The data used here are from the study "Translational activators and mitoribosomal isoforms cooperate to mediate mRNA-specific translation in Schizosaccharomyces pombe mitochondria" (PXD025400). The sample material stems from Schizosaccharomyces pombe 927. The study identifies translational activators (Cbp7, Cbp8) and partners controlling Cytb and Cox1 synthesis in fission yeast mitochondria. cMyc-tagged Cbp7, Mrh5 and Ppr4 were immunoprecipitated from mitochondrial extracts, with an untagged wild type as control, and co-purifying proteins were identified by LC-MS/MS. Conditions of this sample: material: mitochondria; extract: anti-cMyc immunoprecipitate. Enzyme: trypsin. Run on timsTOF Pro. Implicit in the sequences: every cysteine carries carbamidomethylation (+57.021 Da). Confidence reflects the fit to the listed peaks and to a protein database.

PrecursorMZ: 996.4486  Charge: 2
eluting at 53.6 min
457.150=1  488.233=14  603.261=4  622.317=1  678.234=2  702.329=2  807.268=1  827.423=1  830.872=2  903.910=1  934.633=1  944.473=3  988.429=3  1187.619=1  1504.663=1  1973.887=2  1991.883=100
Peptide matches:
1. GQFDDDEQLGGKVDPEDK (90%)
Modifications: none | Formula: C83H126N22O35 | Intensity explained: 91% | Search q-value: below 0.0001 | Residues the ladder does not order: G1-Q2, F3-D6, Q8-L9, G10-K12, P15-K18
Fragment ions:
m/z 488.23: y4
m/z 603.26: y5
m/z 678.23: b6
m/z 702.33: y6
m/z 807.27: b7
m/z 903.91: y16++
m/z 944.47: y9
m/z 1504.66: b14
m/z 1991.88: parent